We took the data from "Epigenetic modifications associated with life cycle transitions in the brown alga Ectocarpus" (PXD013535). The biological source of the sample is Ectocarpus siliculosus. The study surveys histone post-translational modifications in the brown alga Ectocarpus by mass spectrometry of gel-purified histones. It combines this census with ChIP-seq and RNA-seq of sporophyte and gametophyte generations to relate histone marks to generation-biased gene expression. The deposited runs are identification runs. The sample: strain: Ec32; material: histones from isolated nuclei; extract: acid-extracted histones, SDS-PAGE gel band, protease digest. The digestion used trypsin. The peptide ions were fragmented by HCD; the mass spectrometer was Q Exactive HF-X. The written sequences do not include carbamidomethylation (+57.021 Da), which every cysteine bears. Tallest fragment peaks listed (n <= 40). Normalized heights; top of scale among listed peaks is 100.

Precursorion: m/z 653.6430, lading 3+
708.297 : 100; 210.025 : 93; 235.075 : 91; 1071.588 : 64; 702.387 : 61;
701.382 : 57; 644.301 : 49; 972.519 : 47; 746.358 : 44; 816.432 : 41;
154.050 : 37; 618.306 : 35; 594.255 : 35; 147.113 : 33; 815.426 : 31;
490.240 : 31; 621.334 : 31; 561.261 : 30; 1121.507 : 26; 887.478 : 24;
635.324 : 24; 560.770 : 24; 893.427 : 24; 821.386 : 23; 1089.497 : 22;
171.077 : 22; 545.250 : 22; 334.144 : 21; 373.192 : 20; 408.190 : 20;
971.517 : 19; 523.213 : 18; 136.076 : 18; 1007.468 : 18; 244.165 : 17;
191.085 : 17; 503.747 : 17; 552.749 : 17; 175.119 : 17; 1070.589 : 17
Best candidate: QGAIHQQFNNINADM(ox)NK
Probability: 90%
Alternative assignments: nothing close
Formula: C81H127N27O28S | Monoisotopic mass: 1957.9065 Da | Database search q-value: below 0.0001 | Source protein: Argonaute 1 (AGO1, D7FQK3) | Protein positions: 464-480 | Stretches of unproven order: Q1-Q6, Q7-N10, M15-N16
Matched peaks: 147.113 = y1, 373.192 = b7-H2O 2+, 408.190 = y3, 490.240 = b5-NH3, 503.747 = b9-H2O 2+, 523.213 = y4, 560.770 = b10-H2O 2+, 561.261 = b10-NH3 2+, 594.255 = y5, 618.306 = b6-NH3, 635.324 = b6, 644.301 = y6-CH4SO, 708.297 = y6, 746.358 = b7-NH3, 821.386 = y7, 893.427 = b8-NH3, 1007.468 = b9-NH3, 1121.507 = b10-NH3